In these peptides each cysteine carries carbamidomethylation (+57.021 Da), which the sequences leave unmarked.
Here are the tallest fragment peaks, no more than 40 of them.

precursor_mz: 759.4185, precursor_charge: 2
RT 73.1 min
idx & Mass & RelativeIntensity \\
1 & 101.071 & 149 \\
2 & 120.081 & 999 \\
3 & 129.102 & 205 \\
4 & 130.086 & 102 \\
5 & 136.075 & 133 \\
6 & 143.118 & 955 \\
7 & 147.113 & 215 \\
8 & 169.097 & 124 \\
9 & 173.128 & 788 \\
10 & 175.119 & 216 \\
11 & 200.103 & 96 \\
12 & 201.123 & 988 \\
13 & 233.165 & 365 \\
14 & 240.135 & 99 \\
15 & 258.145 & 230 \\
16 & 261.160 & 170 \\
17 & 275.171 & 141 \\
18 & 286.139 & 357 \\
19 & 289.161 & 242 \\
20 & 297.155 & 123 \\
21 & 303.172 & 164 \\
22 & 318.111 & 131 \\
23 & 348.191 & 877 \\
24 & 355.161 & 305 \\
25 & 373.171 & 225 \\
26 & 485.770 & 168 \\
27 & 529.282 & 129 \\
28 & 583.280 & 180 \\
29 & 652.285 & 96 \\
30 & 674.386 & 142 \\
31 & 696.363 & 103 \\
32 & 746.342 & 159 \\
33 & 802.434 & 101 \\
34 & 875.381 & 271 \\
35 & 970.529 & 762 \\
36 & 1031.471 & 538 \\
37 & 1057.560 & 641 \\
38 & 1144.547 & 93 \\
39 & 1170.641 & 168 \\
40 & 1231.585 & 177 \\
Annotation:
147.113 y1
275.171 y2
674.386 y6
802.434 y7
970.529 y9
485.770 y9^2
1057.560 y10
529.282 y10^2
1170.641 y11
201.123 b2
348.191 b3
129.102 y1-H2O
130.086 y1-NH3
258.145 y2-NH3
173.128 a2
169.097 int PA
200.103 int AQ
233.165 int IF-CO
261.160 int IF
297.155 int PAQ
583.280 int PAQSAQ
101.071 Q immonium
120.081 F immonium
Proposed sequence: SIFISPAQSAQIQK (prob. 99%)
PTMs: none; Formula: C68H112N18O21; Precursor error: -1.6 ppm; Measured neutral mass: 1516.822 Da

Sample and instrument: Sample source (organism): Chlorella vulgaris. Digestion: trypsin. The peptide ions were fragmented by HCD; the mass spectrometer was Q Exactive.